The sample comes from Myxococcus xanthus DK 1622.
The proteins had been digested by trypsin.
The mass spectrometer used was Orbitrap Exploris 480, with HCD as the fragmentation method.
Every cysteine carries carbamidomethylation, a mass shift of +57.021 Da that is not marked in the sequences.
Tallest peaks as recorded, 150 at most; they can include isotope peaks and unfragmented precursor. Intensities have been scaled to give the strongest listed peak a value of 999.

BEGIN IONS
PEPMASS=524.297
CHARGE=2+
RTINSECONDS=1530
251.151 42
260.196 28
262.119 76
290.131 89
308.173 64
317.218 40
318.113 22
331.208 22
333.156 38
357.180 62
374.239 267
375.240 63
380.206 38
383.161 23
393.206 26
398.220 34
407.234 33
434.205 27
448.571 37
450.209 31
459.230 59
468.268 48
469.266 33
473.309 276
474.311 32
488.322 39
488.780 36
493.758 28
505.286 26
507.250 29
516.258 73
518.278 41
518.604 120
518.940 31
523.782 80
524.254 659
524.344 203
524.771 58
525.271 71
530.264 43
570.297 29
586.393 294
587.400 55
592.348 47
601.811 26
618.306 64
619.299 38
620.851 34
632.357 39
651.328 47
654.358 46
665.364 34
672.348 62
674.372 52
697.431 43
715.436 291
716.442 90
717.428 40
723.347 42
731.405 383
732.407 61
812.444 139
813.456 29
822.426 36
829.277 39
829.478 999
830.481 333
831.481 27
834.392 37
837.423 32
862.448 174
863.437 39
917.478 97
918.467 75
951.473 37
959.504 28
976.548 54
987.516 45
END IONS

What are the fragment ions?
  260.196 y2
  262.119 internal FN
  317.218 y3
  333.156 b3
  357.180 internal NEL
  374.239 y4
  375.240 y4 M+1
  473.309 y5
  474.311 y5 M+1
  488.780 y9++
  586.393 y6
  587.400 y6 M+1
  697.431 y7-H2O
  715.436 y7
  716.442 y7 M+1
  829.478 y8
  830.481 y8 M+1
  831.481 y8 M+2
  976.548 y9

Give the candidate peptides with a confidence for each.
  AFNELVGGLK | 99%

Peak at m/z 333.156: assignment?
Assignment for m/z 333.156: b3, i.e. the first 3 residues (AFN), charge 1+.

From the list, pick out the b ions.
b3.

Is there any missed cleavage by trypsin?
Missed cleavages: none.

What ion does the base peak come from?
m/z 829.478 corresponds to y8, i.e. the last 8 residues (NELVGGLK), charge 1+.